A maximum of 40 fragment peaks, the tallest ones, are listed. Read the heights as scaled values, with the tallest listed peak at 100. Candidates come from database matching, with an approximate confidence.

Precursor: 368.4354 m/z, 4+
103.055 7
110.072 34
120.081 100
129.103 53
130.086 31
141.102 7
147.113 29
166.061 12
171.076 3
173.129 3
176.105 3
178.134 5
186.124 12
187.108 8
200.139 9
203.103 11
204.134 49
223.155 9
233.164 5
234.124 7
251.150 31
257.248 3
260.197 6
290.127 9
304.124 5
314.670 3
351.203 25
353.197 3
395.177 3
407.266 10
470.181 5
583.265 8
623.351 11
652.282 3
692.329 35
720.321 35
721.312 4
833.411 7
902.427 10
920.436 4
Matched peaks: 147.113 y1 +K, 204.134 y2 +G, 351.203 y3 +F, 176.105 y3++, 251.150 b2 +LH, 583.265 b5 +NM[+15.9949]A, 720.321 b6 +H, 833.411 b7 +L, 920.436 b8 +S, 129.103 y1-H2O, 130.086 y1-NH3, 186.124 y2-H2O, 187.108 y2-NH3, 902.427 b8-H2O, 223.155 a2, 692.329 a6, 470.181 int HNM[+15.9949]A, 110.072 Imm-H, 120.081 Imm-F
Best hit: LHNM[+15.9949]AHLSEAFGK (firm, 99%)
Elemental formula: C64H99N19O19S | Theoretical neutral mass: 1469.7085 Da | Protein match: Lipoprotein (TPE_2481, S6A1W7) | Neutral mass: 1469.712 Da

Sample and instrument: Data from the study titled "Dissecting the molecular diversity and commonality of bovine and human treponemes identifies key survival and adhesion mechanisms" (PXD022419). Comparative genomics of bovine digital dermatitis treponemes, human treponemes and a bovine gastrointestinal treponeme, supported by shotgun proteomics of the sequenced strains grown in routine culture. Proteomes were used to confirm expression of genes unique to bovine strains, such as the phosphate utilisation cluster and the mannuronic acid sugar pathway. Recorded for this sample: organism: Treponema pedis; material: cell pellet. Protease used: trypsin. The mass spectrometer was Q Exactive.